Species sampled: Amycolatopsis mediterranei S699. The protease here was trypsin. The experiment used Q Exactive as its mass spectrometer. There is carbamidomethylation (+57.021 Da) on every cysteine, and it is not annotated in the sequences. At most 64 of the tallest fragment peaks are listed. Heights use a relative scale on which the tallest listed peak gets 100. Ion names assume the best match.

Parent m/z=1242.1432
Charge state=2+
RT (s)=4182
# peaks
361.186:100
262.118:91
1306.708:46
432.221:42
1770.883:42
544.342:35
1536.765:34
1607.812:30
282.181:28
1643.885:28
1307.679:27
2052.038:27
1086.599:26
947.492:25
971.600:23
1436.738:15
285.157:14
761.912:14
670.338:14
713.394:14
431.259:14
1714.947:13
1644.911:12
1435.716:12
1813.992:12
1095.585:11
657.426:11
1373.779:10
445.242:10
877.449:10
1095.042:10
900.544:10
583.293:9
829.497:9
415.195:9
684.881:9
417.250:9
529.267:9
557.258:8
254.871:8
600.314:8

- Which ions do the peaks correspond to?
  431.259 [y4]; 544.342 [y5]; 657.426 [y6]; 829.497 [y8]; 900.544 [y9]; 971.600 [y10]; 1086.599 [y11]; 1306.708 [y13]; 1435.716 [y14]; 1536.765 [y15]; 1607.812 [y16]; 1770.883 [y17]; 2052.038 [y20]; 262.118 [b2]; 361.186 [b3]; 432.221 [b4]; 529.267 [b5]; 600.314 [b6]; 713.394 [b7]; 947.492 [b9]; 415.195 [b4-NH3]; 583.293 [b6-NH3]; 282.181 [int. PAI]; 445.242 [int. PAIY]

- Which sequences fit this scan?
  FNVAPAIYATEGYDAATAIINAVK 0.99

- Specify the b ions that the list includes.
  b2, b3, b4, b5, b6, b7 and b9.

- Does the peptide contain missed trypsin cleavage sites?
  Missed sites: 0.

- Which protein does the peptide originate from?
  Branched-chain amino acid ABC transporter periplasmic protein (RAM_31480, A0A9R0UBG1), residues 299 to 322.

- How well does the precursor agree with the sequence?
  That is an error of -1.0 ppm, since the calculated m/z is 1242.1445.